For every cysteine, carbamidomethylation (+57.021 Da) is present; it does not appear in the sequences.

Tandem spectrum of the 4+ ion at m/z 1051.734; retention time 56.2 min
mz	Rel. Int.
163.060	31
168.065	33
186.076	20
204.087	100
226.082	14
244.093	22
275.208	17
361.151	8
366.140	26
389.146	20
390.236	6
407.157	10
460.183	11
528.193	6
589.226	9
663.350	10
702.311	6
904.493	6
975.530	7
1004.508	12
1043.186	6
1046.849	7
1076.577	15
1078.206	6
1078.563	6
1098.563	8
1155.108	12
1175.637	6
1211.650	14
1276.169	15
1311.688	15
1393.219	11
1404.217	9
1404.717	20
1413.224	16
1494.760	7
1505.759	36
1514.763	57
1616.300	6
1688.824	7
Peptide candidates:
1. ENYAELLEDAFLKN[Glycan:HexNAc2Hex6]VTAQICIDKK, probability 90%
Monoisotopic mass: 4202.9074 Da
Bonds covered: 9 of 23
Protein's organism: Homo sapiens
Residues the ladder does not order: E1-N2, A4-N14, Q18-I19, C20-I21
What each peak is: 204.087 [oxonium HexNAc], 1514.763 [Y1(2+)], 168.065 [oxonium HexNAc-2H2O], 366.140 [oxonium HexHexNAc], 244.093 [b2], 389.146 [b3-H2O], 186.076 [oxonium HexNAc-H2O], 275.208 [y2], 1413.224 [Y0(2+)], 1076.577 [y9], 226.082 [b2-H2O], 460.183 [b4-H2O], 407.157 [b3], 663.350 [y5], 589.226 [b5-H2O], 975.530 [y8], 1616.300 [Y2(2+)], 1175.637 [y10], 702.311 [b6-H2O], 528.193 [oxonium Hex2HexNAc], 904.493 [y7], 390.236 [y3]

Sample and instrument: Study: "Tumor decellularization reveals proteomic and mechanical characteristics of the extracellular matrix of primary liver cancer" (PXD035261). Origin (species): Homo sapiens. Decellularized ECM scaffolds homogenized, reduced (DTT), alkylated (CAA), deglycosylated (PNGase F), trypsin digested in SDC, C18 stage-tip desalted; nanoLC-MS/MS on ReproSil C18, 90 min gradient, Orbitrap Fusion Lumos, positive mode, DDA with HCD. The peptides come from proteins digested with trypsin. Fragment spectra were generated by HCD and measured on Orbitrap Fusion Lumos.